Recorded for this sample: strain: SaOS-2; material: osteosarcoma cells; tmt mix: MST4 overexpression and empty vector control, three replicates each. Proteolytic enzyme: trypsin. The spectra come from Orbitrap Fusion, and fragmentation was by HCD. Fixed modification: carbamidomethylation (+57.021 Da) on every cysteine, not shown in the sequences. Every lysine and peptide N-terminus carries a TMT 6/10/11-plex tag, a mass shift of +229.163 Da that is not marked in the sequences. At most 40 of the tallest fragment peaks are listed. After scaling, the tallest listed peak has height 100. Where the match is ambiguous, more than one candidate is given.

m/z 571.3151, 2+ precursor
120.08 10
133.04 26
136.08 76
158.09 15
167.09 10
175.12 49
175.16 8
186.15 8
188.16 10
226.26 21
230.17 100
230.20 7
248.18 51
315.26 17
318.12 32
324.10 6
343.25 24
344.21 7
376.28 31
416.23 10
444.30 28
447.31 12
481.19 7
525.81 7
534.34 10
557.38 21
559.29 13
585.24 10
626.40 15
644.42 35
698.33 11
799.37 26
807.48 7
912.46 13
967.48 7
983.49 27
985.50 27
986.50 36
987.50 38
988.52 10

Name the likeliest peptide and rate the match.
LTISYCR, 99%

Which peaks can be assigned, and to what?
mz,ion
230.17,tag ion
136.08,immonium Y
175.12,y1
644.42,b4
318.12,y2-NH3
444.30,b2
799.37,y6
133.04,immonium C(cam)
343.25,b1
557.38,b3
315.26,a1
626.40,b4-H2O
158.09,y1-NH3
698.33,y5
585.24,y4
807.48,b5
481.19,y3-NH3
324.10,YC internal